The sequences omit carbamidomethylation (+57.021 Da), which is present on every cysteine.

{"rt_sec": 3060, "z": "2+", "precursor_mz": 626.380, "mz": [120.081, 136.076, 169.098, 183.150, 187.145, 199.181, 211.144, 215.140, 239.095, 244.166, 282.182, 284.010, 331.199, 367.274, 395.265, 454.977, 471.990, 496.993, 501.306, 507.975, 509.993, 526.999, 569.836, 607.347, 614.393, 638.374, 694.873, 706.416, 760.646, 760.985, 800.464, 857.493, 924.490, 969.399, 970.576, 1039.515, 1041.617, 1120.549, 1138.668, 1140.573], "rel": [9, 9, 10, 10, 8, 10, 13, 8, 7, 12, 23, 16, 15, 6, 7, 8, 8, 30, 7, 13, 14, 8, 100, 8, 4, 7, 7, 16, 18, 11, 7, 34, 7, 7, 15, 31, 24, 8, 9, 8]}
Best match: IPALGWIAVSPK 99%
Organism: Homo sapiens
Measured neutral mass: 1250.745 Da
Order not shown by the fragments: A8-V9, P11-K12
Interpreted peaks: internal-PA = 169.098; a2 = 183.150; b2 = 211.144; y2 = 244.166; b3 = 282.182; y3 = 331.199; a4 = 367.274; b4 = 395.265; y5 = 501.306; y11++ = 569.836; y6 = 614.393; b6 = 638.374; y7 = 800.464; y8 = 857.493; y9 = 970.576; y10 = 1041.617; y11 = 1138.668

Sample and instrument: Biological source: Homo sapiens. Fragmentation was done with HCD.